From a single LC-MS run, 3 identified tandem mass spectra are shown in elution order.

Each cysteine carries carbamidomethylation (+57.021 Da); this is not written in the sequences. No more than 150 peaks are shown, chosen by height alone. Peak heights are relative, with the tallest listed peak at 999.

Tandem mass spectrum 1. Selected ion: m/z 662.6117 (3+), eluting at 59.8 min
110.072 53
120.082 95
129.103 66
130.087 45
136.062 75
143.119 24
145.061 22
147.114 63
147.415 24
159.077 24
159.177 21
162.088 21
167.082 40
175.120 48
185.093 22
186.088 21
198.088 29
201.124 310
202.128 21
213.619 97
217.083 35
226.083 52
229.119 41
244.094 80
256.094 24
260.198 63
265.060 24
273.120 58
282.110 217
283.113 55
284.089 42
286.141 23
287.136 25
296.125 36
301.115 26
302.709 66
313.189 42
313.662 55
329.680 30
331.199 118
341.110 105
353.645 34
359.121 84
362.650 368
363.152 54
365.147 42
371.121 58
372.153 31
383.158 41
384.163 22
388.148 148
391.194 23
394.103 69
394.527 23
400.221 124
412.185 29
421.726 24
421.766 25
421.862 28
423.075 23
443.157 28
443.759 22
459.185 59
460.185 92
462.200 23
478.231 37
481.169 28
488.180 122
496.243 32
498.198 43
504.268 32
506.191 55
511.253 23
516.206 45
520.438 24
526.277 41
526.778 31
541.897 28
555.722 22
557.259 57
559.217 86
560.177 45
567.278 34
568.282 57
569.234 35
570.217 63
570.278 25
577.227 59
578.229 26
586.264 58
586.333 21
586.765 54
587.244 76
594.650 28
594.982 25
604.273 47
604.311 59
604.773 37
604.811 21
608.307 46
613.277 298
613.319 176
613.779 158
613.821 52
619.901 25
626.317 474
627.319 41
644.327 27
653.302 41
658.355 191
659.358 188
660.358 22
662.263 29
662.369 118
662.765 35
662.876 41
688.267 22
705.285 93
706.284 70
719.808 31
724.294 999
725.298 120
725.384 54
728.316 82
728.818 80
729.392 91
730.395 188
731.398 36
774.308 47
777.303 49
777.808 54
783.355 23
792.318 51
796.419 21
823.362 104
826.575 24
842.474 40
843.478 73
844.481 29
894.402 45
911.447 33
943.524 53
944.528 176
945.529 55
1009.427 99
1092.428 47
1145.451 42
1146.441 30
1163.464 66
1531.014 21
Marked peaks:
y1 147.11
y3 331.20
y4 498.20
y6 724.29
y6²⁺ 362.65
y7 823.36
y7²⁺ 412.19
y8 894.40
y9 1009.43
b2 244.09
b3 359.12
b4 506.19
b5 577.23
b6 705.29
b7 792.32
b10 1092.43
b11 1163.46
y1-H2O 129.10
y1-NH3 130.09
y3-H2O 313.19
y4-H3PO4 400.22
y4-NH3 481.17
y6-H3PO4 626.32
y6-H3PO4²⁺ 313.66
y6-H2O²⁺ 353.65
y7-H3PO4 725.38
y8-H3PO4 796.42
y9-H3PO4 911.45
b2-H2O 226.08
b3-H2O 341.11
b4-H2O 488.18
b5-H2O 559.22
b6-NH3 688.27
b7-H2O 774.31
b11-H2O 1145.45
internal-SG 145.06
internal-PS-H2O 167.08
internal-PS 185.09
internal-GQ 186.09
internal-S[Phospho]P 265.06
internal-QSG 273.12
internal-DAV 286.14
internal-AQS 287.14
internal-GQD 301.12
internal-GQDA 372.15
internal-SGQD 388.15
internal-PES[Phospho] 394.10
internal-DFAQ 462.20
Imm-F 120.08
y6²⁺ 13C 363.15
b5 13C 578.23
y6-H3PO4 13C 627.32
b6 13C 706.28
y6 13C 725.30
Interpretation: ENDFAQSGQDAVPES[Phospho]PSK [98%]
Mods: phosphorylation on S15 | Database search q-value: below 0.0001 | Precursor neutral mass: 1984.813 Da

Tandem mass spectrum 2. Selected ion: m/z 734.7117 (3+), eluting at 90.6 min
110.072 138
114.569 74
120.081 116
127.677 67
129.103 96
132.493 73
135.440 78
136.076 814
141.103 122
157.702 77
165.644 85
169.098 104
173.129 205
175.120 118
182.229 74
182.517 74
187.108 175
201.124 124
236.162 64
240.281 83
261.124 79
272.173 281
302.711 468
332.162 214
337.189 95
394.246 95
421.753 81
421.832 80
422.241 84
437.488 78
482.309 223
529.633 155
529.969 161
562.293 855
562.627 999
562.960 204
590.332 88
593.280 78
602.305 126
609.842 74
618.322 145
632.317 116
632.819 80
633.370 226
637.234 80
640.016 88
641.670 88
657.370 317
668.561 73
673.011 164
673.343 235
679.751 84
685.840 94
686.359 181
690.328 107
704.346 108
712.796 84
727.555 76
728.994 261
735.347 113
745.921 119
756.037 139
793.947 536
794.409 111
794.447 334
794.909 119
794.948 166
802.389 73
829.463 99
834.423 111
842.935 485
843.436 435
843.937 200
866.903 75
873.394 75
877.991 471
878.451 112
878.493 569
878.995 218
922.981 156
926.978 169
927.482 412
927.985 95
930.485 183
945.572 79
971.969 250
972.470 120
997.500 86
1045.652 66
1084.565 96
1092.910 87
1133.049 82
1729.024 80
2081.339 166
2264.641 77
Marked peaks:
y1 175.12
y2 272.17
y4 482.31
y10²⁺ 632.32
y13²⁺ 794.41
y14²⁺ 842.94
y15²⁺ 878.45
y16²⁺ 926.98
y16³⁺ 618.32
b2 187.11
y11-NH3²⁺ 673.34
y14-H3PO4²⁺ 793.95
y14-NH3²⁺ 834.42
y15-H3PO4²⁺ 829.46
y16-H3PO4²⁺ 877.99
b2-H2O 169.10
b3-H2O 332.16
internal-PPQV 422.24
internal-PAPPQV 590.33
Imm-Y 136.08
y10²⁺ 13C 632.82
y14-H3PO4²⁺ 13C 794.45
y13²⁺ 13C 794.91
y14-H3PO4²⁺ 13C2 794.95
y14²⁺ 13C 843.44
y14²⁺ 13C2 843.94
y16-H3PO4²⁺ 13C 878.49
y16-H3PO4²⁺ 13C2 879.00
Interpretation: VSYPAPPQVPPTRYS[Phospho]PIPR [95%]; alternatively VSYPAPPQVPPT[Phospho]RYSPIPR [5%]
Mods: phosphorylation on S15 | Precursor neutral mass: 2201.113 Da

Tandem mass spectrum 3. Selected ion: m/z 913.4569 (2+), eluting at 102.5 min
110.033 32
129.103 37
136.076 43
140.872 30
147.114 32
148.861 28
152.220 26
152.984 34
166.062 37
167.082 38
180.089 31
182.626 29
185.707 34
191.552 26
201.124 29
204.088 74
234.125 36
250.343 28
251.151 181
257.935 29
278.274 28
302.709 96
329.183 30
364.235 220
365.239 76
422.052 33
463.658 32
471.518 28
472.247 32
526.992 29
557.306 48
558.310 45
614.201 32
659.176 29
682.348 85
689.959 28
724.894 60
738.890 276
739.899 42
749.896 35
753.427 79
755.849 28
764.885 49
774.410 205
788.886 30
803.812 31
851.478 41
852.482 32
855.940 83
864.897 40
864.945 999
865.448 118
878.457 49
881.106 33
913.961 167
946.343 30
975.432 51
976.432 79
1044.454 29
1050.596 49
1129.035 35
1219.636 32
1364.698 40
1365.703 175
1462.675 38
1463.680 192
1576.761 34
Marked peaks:
y5 557.31
y9 975.43
y13 1462.68
b2 251.15
b3 364.24
b7 851.48
y13-H3PO4 1364.70
b13-H2O 1463.68
b14-H2O 1576.76
b14-H2O²⁺ 788.89
Imm-Y 136.08
b3 13C 365.24
b7 13C 852.48
Interpretation: IHLPLNYPPGS[Phospho]PDLGR [90%]
Mods: phosphorylation on S11 | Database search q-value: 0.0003 | Precursor neutral mass: 1824.899 Da

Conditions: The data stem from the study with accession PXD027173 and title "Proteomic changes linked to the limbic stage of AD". Sample organism: Homo sapiens. The sample: material: brain tissue, perirhinal cortex; clinical group: Alzheimer's disease (Braak stage III-IV); extract: Fe(III)-IMAC phosphopeptide enrichment. Proteolytic enzyme: trypsin. Tandem mass spectra were obtained on Q Exactive HF by means of HCD fragmentation.